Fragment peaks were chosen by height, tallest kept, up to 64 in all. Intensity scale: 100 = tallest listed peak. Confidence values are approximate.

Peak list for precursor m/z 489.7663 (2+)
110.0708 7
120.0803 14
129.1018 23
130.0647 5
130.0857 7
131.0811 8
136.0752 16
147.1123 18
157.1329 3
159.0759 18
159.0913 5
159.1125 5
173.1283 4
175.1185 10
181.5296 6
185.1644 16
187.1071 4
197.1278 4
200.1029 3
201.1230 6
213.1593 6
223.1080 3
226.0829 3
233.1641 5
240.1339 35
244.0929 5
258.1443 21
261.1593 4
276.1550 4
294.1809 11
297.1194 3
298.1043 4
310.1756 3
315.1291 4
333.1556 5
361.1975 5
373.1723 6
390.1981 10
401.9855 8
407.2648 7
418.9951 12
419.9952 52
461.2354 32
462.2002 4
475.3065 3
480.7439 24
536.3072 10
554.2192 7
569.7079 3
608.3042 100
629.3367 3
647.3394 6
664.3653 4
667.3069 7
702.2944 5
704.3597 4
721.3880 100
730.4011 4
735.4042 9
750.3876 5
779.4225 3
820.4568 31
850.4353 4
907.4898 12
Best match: ASVLFANEK
Assignment confidence: very high
Other contenders: -
Modified residues: none
Chemical formula: C44H71N11O14
Theoretical neutral mass: 977.5182 Da
Matched intensity: 66%
Backbone bonds with an ion: 8 of 8
Protein match: Cell division cycle protein 27 homolog (CDC27, P30260)
Residues: 710-718
Protein's organism: Homo sapiens
Neutral mass: 977.518 Da
Order not shown by the fragments: none
Assignments: y1 = 147.1123; y2 = 276.1550; y3 = 390.1981; y4 = 461.2354; y5 = 608.3042; y6 = 721.3880; y6²⁺ = 361.1975; y7 = 820.4568; y8 = 907.4898; b2 = 159.0759; b3 = 258.1443; y1-H2O = 129.1018; y1-NH3 = 130.0857; y3-NH3 = 373.1723; y6-NH3 = 704.3597; b3-H2O = 240.1339; a2 = 131.0811; internal SV-CO = 159.1125; internal VL-CO = 185.1644; internal SV = 187.1071; internal VL = 213.1593; internal NE-H2O = 226.0829; internal LF-CO = 233.1641; internal NE = 244.0929; internal LF = 261.1593; internal ANE-H2O = 297.1194; internal ANE = 315.1291; internal FAN = 333.1556; internal FANE = 462.2002; imm F = 120.0803

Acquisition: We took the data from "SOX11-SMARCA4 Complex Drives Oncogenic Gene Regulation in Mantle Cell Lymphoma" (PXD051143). The sample was taken from Homo sapiens. Conditions of this sample: strain: JVM2; material: nuclear protein extract; genotype: BioID2 only (control); treatment: doxycycline 0.1 ug/mL and biotin 50 uM; time: 24 h; extract: streptavidin pull-down of biotinylated proteins. Protein digestion was performed with trypsin. The instrument was Orbitrap Fusion Lumos, and the fragmentation method was HCD.